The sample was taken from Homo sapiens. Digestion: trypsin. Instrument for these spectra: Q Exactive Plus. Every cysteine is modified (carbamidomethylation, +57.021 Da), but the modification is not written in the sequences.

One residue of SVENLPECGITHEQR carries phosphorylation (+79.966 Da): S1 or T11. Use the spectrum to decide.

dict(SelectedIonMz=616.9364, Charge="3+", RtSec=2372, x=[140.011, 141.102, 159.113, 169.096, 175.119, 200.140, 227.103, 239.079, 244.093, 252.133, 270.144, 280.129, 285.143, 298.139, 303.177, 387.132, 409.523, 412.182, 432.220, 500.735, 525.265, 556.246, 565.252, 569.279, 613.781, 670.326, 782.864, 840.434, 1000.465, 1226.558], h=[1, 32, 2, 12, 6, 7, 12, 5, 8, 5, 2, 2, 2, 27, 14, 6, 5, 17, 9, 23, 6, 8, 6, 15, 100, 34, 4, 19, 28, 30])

y10^2 at 613.781, y5 at 670.326 and y10 at 1226.558 can be matched with the modification on S1, but not with it on T11. The modification is on S1: S(ph)VENLPECGITHEQR.

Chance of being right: 99%
Fragment annotation: y1 = 175.12, y2 = 303.18, y3 = 432.22, y4 = 569.28, y4^2 = 285.14, y5 = 670.33, y7 = 840.43, y8 = 1000.47, y8^2 = 500.74, y9^2 = 565.25, y10 = 1226.56, y10^2 = 613.78, y9-H2O^2 = 556.25, y13-H2O^2 = 782.86, b2-H3PO4 = 169.10, b3-H3PO4 = 298.14, b4-H3PO4 = 412.18, b5-H3PO4 = 525.27, a1 = 140.01, a2 = 239.08, internal-PE = 227.10, internal-EN = 244.09, internal-PEC = 387.13